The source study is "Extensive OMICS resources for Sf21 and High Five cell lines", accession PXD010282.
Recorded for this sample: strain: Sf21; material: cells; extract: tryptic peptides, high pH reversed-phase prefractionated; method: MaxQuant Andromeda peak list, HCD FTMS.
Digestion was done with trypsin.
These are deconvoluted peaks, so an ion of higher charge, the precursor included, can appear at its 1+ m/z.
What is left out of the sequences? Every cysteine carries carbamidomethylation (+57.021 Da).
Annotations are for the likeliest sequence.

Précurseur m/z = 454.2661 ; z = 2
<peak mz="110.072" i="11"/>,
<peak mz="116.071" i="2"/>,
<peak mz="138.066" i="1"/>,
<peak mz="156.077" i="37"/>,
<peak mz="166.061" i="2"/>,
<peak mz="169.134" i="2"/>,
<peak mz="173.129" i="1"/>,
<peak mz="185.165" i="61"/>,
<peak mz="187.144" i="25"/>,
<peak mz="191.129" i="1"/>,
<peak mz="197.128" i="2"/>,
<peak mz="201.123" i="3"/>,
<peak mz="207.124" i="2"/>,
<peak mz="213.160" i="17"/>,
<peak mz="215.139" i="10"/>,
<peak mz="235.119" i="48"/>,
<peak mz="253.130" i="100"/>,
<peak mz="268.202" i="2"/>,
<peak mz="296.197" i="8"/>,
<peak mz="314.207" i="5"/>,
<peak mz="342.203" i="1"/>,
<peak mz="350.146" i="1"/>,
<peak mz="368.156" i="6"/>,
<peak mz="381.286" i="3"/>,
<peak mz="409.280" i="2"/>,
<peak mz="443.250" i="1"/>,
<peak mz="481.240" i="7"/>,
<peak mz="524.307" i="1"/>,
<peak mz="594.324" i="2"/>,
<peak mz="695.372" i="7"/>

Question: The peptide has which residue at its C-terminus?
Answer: Histidine, i.e. H.

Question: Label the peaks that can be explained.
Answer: y2 at 253.130, a2 at 185.165, y2-H2O at 235.119, y1 at 156.077, int TI-CO at 187.144, b2 at 213.160, immonium H at 110.072, int TI at 215.139, b3-H2O at 296.197, y4 at 481.240, y6 at 695.372, y3 at 368.156, b3 at 314.207, int VT at 201.123, y5 at 594.324, int TI-H2O at 197.128, b4-H2O at 409.280, int TIID at 443.250, y3-H2O at 350.146, int VT-CO at 173.129, int IID at 342.203, y1-H2O at 138.066

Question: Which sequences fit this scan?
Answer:
  LVTIIDPH, near certain

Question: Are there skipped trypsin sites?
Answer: The peptide contains none.